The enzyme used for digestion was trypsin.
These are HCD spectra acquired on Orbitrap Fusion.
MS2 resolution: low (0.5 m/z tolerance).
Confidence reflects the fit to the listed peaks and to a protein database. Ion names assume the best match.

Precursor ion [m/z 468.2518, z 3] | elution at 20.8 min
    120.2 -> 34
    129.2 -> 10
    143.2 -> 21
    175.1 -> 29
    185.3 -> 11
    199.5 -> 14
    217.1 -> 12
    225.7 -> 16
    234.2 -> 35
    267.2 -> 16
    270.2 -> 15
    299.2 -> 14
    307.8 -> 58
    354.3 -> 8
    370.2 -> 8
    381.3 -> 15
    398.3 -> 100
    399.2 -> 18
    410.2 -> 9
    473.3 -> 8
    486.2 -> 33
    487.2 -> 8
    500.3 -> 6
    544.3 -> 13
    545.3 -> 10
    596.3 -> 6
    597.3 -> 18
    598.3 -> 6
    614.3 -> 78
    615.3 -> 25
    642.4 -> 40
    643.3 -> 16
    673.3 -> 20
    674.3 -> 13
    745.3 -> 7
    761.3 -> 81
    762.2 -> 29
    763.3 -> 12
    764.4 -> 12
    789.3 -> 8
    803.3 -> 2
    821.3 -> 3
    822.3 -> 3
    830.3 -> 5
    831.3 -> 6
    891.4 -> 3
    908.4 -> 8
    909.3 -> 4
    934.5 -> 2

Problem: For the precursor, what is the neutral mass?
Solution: It is 1401.734 Da, since (m/z − 1.00728) × 3 gives that value.

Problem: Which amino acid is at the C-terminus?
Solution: It is arginine (R).

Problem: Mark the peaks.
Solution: y1 +R = 175.1 | y5 = 642.4 | y6 +M[+15.9949] = 789.3 | b4 = 500.3 | b5 +N = 614.3 | b5(2+) = 307.8 | b6 +M[+15.9949] = 761.3 | b6(2+) = 381.3 | b5-H2O = 596.3 | b5+i = 615.3 | y5+i = 643.3 | b6+i = 762.2

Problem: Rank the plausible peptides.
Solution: QWKGNM[+15.9949]TRLPR 85%